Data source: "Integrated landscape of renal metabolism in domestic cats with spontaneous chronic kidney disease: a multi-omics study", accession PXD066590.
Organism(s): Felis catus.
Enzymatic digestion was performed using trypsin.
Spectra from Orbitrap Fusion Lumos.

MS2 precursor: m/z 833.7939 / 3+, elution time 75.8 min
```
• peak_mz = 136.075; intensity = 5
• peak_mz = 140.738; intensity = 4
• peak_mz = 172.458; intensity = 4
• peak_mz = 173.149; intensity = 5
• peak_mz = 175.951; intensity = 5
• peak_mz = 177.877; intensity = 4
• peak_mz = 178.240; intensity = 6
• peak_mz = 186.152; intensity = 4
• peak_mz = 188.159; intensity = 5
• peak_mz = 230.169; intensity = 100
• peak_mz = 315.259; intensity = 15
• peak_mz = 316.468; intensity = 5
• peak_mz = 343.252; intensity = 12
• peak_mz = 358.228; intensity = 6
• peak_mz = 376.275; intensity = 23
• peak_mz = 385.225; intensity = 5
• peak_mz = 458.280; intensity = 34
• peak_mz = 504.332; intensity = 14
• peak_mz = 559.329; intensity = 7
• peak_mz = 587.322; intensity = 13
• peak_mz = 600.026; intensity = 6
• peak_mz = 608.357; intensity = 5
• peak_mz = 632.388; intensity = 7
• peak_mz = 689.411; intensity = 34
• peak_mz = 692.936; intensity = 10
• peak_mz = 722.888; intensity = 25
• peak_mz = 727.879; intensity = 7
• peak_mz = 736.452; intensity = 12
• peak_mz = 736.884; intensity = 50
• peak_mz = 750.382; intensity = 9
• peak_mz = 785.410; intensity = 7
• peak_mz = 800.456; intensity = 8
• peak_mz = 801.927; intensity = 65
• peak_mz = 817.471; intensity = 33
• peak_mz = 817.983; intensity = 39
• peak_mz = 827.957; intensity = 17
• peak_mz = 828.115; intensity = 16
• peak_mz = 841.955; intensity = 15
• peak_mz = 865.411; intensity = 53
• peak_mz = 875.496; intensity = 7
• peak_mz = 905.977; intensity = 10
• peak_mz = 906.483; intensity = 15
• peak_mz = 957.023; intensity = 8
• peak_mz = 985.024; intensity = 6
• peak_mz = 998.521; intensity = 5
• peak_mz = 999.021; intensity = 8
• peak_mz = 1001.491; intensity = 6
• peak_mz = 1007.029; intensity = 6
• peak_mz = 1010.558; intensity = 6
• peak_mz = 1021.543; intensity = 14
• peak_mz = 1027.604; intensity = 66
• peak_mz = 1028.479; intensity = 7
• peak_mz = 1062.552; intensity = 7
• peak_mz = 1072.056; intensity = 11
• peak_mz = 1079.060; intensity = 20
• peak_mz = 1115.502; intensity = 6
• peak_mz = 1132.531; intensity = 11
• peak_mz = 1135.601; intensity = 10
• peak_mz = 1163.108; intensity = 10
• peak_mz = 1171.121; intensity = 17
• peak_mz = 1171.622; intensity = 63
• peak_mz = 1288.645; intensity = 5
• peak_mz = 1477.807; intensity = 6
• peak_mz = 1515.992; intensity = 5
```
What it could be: {"(+229.16)-IDEYDYSK(+229.16)PIQGQQK(+229.16)": "99%"}
Modified residues: a TMT 6/10/11-plex tag on the N-terminus, a TMT 6/10/11-plex tag on K8 and a TMT 6/10/11-plex tag on K15; Formula: C104[13C]12H182N23[15N]3O34; Monoisotopic mass: 2498.3625 Da; Precursor mass error: -1.1 ppm; Bond coverage: 14 of 14; Protein: Succinate dehydrogenase [ubiquinone] flavoprotein subunit, mitochondrial (SDHA, A0ABI7VTC6); Location: 613-627; Organism: Felis catus; Order not fixed by the main ion series: none
Fragment assignments: Imm-Y at 136.075, tag ion at 230.169, a1 at 315.259, b1 at 343.252, y1 at 376.275, b2 at 458.280, y2 at 504.332, a3 at 559.329, b3 at 587.322, int(YSK(+229.16)) at 608.357, y3 at 632.388, y4 at 689.411, y8++ at 692.936, b8-H2O++ at 727.879, y9++ at 736.452, b8++ at 736.884, b4 at 750.382, b9++ at 785.410, y5 at 817.471, y10++ at 817.983, p-NH3+++ at 828.115, b10++ at 841.955, b5 at 865.411, y11++ at 875.496, b11++ at 905.977, b11++ M+1 at 906.483, y12++ at 957.023, b13++ at 998.521, b13++ M+1 at 999.021, y13++ at 1021.543, y7 at 1027.604, b6 at 1028.479, b14++ at 1062.552, y14++ at 1079.060, b7 at 1115.502